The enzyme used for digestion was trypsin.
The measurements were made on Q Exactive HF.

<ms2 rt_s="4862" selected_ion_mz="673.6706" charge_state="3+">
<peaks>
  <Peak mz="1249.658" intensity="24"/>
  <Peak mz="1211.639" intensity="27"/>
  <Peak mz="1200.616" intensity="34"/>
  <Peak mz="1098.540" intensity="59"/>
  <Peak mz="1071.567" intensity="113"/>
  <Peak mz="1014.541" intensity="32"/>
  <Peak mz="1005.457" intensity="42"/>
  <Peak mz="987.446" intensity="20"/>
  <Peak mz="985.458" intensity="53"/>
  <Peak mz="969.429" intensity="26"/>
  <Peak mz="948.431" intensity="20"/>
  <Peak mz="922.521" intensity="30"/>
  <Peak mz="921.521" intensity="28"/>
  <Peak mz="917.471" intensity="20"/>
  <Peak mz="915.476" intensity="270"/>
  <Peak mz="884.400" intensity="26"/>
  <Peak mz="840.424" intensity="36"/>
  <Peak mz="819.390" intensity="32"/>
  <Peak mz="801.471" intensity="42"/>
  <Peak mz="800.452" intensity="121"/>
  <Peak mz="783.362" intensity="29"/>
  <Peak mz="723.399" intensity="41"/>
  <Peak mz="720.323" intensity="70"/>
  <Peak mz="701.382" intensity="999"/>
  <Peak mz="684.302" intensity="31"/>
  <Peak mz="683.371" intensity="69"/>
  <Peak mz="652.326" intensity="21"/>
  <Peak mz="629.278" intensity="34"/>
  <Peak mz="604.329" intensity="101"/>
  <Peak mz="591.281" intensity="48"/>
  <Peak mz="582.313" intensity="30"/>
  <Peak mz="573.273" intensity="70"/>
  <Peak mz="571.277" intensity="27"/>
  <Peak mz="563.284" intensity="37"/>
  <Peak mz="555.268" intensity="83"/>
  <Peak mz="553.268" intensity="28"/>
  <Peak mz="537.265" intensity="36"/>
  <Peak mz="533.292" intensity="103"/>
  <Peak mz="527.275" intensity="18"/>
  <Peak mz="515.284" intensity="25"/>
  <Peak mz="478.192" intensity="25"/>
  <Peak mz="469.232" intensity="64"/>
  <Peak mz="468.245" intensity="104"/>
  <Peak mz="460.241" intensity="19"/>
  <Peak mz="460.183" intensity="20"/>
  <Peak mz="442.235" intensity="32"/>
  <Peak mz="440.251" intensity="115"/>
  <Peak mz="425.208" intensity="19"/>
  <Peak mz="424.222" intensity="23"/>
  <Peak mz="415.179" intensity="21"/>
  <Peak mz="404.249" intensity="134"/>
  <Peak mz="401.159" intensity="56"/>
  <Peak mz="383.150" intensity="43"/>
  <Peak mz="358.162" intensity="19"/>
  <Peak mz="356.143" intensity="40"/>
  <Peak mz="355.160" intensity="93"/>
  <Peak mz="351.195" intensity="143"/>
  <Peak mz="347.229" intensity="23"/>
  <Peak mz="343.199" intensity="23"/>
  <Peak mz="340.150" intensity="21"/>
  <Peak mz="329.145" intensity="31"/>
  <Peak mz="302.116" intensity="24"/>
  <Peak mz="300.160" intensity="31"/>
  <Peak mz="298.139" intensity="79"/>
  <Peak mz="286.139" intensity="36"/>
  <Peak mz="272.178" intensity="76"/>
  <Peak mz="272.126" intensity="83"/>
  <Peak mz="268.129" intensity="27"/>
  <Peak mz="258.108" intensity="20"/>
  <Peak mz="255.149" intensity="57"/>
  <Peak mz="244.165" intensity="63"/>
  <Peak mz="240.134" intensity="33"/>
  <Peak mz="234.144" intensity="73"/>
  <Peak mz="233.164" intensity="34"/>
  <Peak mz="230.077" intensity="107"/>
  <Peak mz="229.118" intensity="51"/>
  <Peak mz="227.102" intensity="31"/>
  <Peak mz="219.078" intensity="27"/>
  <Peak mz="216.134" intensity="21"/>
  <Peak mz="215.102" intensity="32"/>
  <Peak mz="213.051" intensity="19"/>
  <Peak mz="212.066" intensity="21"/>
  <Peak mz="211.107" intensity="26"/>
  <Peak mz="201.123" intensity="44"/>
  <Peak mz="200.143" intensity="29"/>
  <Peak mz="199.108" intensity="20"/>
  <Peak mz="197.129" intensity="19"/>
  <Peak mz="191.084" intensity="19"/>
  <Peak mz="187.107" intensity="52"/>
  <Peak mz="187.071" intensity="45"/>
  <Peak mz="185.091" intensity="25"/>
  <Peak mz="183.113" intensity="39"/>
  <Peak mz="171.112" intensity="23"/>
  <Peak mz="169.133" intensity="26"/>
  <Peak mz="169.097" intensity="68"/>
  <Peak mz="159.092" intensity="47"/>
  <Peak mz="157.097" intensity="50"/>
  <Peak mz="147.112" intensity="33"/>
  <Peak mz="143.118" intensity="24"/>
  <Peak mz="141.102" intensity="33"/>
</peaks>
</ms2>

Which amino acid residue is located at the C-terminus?
Residue: lysine (K).

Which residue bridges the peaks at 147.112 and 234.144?
They sit 87.032 apart, and that matches serine (S) (residue mass 87.032).

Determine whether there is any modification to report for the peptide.
No.

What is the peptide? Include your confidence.
MSTTGIEVEGVDVPAEGLSK
Est. probability: 0.99

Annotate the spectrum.
141.10: internal PA-CO | 143.12: internal GI-CO | 147.11: y1 | 157.10: internal GV | 169.10: internal PA | 169.13: internal VP-CO | 171.11: internal GI | 183.11: internal LS-H2O | 187.07: internal EG | 187.11: internal VD-CO | 191.08: a2 | 197.13: internal VP | 201.12: internal LS | 211.11: internal EV-H2O | 215.10: internal VD | 216.13: y2-H2O | 219.08: b2 | 229.12: internal EV | 234.14: y2 | 258.11: internal AEG | 268.13: internal VEG-H2O | 272.13: internal GVD | 286.14: internal VEG | 298.14: internal PAE | 302.12: b3-H2O | 340.15: internal EVE-H2O | 347.23: y3 | 351.20: y7²⁺ | 355.16: internal PAEG | 358.16: internal EVE | 404.25: y4 | 415.18: internal EVEG | 460.18: b5-H2O | 468.25: internal PAEGL | 478.19: b5 | 515.28: y5-H2O | 533.29: y5 | 563.28: a6 | 573.27: b6-H2O | 591.28: b6 | 604.33: y6 | 683.37: y7-H2O | 701.38: y7 | 720.32: b7 | 800.45: y8 | 819.39: b8 | 915.48: y9 | 948.43: b9 | 987.45: b10-H2O | 1005.46: b10 | 1014.54: y10 | 1071.57: y11 | 1200.62: y12

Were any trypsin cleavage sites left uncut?
Missed cleavages: none.

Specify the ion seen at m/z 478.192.
Ion b5 is the peak at m/z 478.192: the first 5 residues (MSTTG), charge 1+.

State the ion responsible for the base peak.
The ion y7 accounts for m/z 701.382: the last 7 residues (PAEGLSK), charge 1+.